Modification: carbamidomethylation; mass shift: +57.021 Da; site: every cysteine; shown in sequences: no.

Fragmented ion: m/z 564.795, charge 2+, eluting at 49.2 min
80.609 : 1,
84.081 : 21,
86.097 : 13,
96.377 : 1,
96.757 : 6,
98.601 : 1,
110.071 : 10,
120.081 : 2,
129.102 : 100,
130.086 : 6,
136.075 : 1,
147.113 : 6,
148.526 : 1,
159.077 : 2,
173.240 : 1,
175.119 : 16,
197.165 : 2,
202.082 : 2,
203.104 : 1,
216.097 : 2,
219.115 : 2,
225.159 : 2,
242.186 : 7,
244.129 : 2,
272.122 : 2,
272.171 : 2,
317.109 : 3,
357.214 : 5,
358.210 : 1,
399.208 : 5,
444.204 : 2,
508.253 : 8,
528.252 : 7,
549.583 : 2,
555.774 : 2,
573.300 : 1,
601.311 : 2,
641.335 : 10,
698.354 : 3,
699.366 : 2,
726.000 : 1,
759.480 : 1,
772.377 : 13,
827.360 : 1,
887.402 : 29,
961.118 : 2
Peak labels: {"84.081": "imm(K-NH3)", "86.097": "imm(L/I)", "110.071": "imm(H)", "175.119": "y1+", "225.159": "b2-NH3+", "242.186": "b2+", "244.129": "KD internal", "357.214": "b3+", "399.208": "y3+", "444.204": "y7++", "508.253": "y8++", "528.252": "y4+", "641.335": "y5+", "772.377": "y6+", "887.402": "y7+"}
Proposed peptides:
1) LKDMLESHR, 0.99
Mods: none; Molecular formula: C47H81N15O15S; Theoretical neutral mass: 1127.5757 Da; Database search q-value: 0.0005; From protein: SH3 domain-containing protein (TRIADDRAFT_59818, B3S6I6); Location: 1482-1490; Stretches of unproven order: S7-H8

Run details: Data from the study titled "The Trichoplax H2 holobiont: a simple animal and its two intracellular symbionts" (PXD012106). Sample origin: Trichoplax sp. H2. Recorded for this sample: material: whole animals. Protease for the digest: trypsin. Run on Q Exactive, fragmented with HCD.